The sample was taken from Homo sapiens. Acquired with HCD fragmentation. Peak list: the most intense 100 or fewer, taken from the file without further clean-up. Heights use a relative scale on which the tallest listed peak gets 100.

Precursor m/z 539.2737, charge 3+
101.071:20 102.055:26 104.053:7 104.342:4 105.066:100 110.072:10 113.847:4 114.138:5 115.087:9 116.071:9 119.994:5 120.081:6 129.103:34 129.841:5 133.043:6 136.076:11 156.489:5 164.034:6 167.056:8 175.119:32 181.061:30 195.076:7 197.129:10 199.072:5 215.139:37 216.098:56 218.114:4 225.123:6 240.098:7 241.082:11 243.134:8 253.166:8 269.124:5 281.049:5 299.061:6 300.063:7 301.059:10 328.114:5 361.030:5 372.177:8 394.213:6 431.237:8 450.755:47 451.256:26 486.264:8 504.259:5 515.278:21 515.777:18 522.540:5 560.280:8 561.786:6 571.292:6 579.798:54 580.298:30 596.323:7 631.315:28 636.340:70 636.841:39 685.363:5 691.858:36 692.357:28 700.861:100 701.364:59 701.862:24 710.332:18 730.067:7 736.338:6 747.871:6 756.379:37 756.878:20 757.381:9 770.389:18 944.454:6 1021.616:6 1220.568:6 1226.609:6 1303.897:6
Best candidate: SQELEELRAEQQR
Estimated confidence: 0.99
Next best: none close
Modified residues: none; Calculated mass: 1614.7962 Da; Mass error: +1.9 ppm; Intensity explained: 66%; Bond coverage: 10 of 12; Species: Homo sapiens; Precursor neutral mass: 1614.799 Da; Order taken from the database: S1-Q2
Explained peaks: 700.861 [y11^2], 636.340 [y10^2], 701.364 [y11^2 M+1], 216.098 [b2], 579.798 [y9^2], 450.755 [y7^2], 636.841 [y10^2 M+1], 215.139 [internal EL-28], 756.379 [y12-17^2], 691.858 [y11-18^2], 175.119 [y1], 580.298 [y9^2 M+1], 631.315 [y5], 692.357 [y11-18^2 M+1], 102.055 [imm E], 451.256 [y7^2 M+1], 701.862 [y11^2 M+2], 515.278 [y8^2], 756.878 [y12-17^2 M+1], 101.071 [imm Q], 515.777 [y8^2 M+1], 770.389 [y6-17], 757.381 [y12-17^2 M+2], 560.280 [y4], 243.134 [internal EL], 372.177 [internal ELE], 431.237 [y3], 394.213 [y6^2], 225.123 [internal EL-18], 328.114 [b3-17], 199.072 [b2-17]